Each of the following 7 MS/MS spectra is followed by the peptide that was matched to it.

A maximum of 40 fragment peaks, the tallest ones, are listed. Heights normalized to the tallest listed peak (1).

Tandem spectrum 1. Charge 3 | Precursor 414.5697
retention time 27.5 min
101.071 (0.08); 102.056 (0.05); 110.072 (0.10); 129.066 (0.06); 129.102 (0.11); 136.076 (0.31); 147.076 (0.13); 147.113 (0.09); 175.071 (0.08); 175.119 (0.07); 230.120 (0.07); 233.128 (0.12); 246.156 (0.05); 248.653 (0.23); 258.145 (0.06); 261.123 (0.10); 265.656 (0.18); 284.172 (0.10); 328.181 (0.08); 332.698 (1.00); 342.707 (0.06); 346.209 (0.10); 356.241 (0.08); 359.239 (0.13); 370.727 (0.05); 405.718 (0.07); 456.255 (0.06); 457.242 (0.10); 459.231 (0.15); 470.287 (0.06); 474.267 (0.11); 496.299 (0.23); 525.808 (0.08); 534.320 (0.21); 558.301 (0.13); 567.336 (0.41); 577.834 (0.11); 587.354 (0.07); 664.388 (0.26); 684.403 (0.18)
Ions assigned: 101.071 is imm. Q, 129.102 is y1-H2O, 147.076 is a2, 147.113 is y1, 175.071 is b2, 230.120 is b4²⁺, 258.145 is y2-NH3, 328.181 is b6²⁺, 342.707 is y6²⁺, 346.209 is y3, 456.255 is y4-H2O, 457.242 is y4-NH3, 459.231 is b4, 470.287 is y8²⁺, 474.267 is y4, 525.808 is y9-NH3²⁺, 534.320 is y9²⁺, 558.301 is b5, 577.834 is y10²⁺, 587.354 is y5, 684.403 is y6
Proposed peptide: SSQRVPLQAQK [99%]
Calculated monoisotopic mass: 1240.6888 Da

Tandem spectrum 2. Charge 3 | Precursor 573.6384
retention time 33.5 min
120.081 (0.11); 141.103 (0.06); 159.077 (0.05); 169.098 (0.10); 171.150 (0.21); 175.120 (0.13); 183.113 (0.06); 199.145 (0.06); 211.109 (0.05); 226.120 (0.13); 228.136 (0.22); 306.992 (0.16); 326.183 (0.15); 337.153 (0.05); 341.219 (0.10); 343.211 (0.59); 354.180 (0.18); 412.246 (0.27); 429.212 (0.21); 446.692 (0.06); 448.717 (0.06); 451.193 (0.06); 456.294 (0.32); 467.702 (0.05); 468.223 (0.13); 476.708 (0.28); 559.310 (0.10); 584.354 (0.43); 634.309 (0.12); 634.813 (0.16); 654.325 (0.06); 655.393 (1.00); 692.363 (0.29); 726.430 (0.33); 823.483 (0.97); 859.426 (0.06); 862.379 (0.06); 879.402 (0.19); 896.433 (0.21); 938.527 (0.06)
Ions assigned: 141.103 is int PA-CO, 169.098 is int PA, 175.120 is y1, 211.109 is b2-NH3, 226.120 is int PQ, 228.136 is b2, 326.183 is y3-NH3, 343.211 is y3, 354.180 is int PQQ, 412.246 is y8²⁺, 429.212 is b4, 456.294 is y4, 468.223 is int PQQN, 584.354 is y5, 654.325 is b6, 655.393 is y6, 726.430 is y7, 823.483 is y8, 879.402 is b8-NH3, 896.433 is b8
Proposed peptide: LNNSPQQNPAAQIPAR [99%]
Calculated monoisotopic mass: 1717.8860 Da

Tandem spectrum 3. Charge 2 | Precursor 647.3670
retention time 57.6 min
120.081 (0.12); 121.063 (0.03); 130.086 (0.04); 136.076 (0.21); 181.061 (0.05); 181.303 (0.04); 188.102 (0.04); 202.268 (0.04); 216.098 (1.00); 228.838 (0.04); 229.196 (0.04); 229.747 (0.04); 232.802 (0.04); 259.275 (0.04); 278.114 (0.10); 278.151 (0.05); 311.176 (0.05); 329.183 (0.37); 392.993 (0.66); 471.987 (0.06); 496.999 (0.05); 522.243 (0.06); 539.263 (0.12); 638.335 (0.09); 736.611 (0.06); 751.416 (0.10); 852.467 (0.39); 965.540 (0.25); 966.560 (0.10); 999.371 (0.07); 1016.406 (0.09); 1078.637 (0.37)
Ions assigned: 120.081 is imm. F, 130.086 is y1-NH3, 188.102 is a2, 216.098 is b2, 278.151 is y2, 311.176 is b3-H2O, 329.183 is b3, 522.243 is y4-NH3, 539.263 is y4, 638.335 is y5, 751.416 is y6, 852.467 is y7, 965.540 is y8, 1078.637 is y9
Proposed peptide: SQLITLVNFMK [99%]
Calculated monoisotopic mass: 1292.7162 Da

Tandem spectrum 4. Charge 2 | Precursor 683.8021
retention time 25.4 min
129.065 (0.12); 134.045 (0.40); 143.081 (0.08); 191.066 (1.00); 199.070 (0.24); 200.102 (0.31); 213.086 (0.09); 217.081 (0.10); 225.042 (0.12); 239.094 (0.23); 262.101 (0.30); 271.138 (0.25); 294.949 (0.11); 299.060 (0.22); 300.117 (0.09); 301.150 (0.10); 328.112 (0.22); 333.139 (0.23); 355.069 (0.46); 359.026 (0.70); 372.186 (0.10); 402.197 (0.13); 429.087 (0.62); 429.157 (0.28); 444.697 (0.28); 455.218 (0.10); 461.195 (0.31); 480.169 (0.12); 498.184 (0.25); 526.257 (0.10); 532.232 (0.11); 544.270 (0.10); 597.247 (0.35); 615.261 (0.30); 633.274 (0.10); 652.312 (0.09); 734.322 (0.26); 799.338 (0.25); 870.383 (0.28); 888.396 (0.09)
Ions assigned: 129.065 is int AG, 134.045 is y1, 143.081 is int AA, 191.066 is y2, 199.070 is b2-H2O, 200.102 is int AQ, 217.081 is b2, 262.101 is y3, 271.138 is int AQA, 301.150 is int TAQ, 328.112 is b3-H2O, 333.139 is y4, 372.186 is int TAQA, 402.197 is int TTAQ, 429.157 is b4-H2O, 461.195 is y5, 532.232 is y6, 615.261 is b6-H2O, 633.274 is b6, 734.322 is b7, 888.396 is b9-H2O
Proposed peptide: ESETSVTTAQAAGD [99%]
Calculated monoisotopic mass: 1365.5896 Da

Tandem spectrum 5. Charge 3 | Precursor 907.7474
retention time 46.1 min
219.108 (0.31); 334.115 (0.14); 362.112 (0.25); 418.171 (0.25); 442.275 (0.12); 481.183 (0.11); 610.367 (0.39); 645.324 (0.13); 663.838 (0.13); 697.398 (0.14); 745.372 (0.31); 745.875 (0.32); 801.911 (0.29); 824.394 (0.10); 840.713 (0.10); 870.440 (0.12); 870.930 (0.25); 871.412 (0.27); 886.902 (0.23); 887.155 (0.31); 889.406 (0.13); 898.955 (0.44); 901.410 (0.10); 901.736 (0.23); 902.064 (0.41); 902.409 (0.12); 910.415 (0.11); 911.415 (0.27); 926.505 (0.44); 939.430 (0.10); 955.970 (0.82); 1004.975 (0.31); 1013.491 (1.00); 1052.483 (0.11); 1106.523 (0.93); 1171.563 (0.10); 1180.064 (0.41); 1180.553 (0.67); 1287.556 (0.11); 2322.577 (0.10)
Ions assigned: 334.115 is a4, 362.112 is b4, 442.275 is y4, 610.367 is y6, 663.838 is y12²⁺, 697.398 is y7, 745.372 is y13²⁺, 745.875 is y13²⁺+i, 801.911 is y14²⁺, 870.440 is y15²⁺, 898.955 is y16²⁺, 901.410 is precursor-H2O³⁺, 901.736 is precursor-NH3³⁺, 902.064 is precursor-NH3³⁺+i, 926.505 is y9, 955.970 is y17²⁺, 1004.975 is y18-NH3²⁺, 1013.491 is y18²⁺, 1106.523 is y19²⁺, 1171.563 is y20-NH3²⁺, 1180.064 is y20²⁺
Proposed peptide: SGGC(cam)FWDNGHLYREDQTSPAPGLR picked at isotope +1 [90%]
Calculated monoisotopic mass: 2719.2197 Da

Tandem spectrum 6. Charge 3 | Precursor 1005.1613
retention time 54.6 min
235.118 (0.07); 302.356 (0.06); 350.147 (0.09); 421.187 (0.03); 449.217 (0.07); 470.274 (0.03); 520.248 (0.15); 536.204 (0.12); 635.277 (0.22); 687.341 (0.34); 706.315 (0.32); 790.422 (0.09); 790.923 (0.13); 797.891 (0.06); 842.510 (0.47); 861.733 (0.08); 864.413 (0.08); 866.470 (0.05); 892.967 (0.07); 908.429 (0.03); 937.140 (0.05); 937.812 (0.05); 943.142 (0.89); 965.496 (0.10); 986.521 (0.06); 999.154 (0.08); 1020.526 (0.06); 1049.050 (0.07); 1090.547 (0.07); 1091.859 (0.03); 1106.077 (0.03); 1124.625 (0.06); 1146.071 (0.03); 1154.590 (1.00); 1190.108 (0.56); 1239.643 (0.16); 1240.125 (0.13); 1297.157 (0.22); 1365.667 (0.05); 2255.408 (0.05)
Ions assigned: 235.118 is int PH, 350.147 is int PHD, 421.187 is b4, 449.217 is int PHDV, 470.274 is y4, 536.204 is b5, 635.277 is b6, 687.341 is y13²⁺, 706.315 is b7, 892.967 is y18²⁺, 943.142 is y29³⁺, 999.154 is precursor-H2O³⁺, 1020.526 is y21²⁺, 1049.050 is y22²⁺, 1106.077 is y23²⁺, 1146.071 is y24-NH3²⁺, 1154.590 is y24²⁺, 1190.108 is y25²⁺, 1239.643 is y26²⁺, 1297.157 is y27²⁺, 1365.667 is y28²⁺
Proposed peptide: GEPHDVAPNGPSAGGLAIPQSSSSSSRPPTR [90%]
Calculated monoisotopic mass: 3012.4649 Da

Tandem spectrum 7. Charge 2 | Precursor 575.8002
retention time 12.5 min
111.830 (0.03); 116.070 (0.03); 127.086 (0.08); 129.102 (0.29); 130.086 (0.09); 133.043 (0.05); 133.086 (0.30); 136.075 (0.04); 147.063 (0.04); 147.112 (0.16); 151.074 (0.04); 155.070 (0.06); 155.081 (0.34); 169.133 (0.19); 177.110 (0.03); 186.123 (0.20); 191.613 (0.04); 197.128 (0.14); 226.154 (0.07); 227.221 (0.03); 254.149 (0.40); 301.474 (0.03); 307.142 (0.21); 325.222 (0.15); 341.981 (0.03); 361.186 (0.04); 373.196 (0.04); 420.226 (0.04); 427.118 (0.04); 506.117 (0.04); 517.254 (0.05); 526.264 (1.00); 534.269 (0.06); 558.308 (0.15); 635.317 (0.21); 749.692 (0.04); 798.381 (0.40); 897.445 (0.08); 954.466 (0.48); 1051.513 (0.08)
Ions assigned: 127.086 is int PG-CO, 129.102 is y1-H2O, 130.086 is y1-NH3, 133.043 is imm. C(cam), 136.075 is imm. Y, 147.112 is y1, 155.081 is int PG, 169.133 is a2, 197.128 is b2, 226.154 is a3, 254.149 is b3, 307.142 is y2, 420.226 is y3, 517.254 is y9-H2O²⁺, 526.264 is y9²⁺, 534.269 is y4, 635.317 is y5, 798.381 is y6, 897.445 is y7, 954.466 is y8, 1051.513 is y9
Proposed peptide: VPGVYTNLC(cam)K [99%]
Calculated monoisotopic mass: 1149.5852 Da

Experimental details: The sample was obtained from Homo sapiens. Fragment ions were generated by HCD.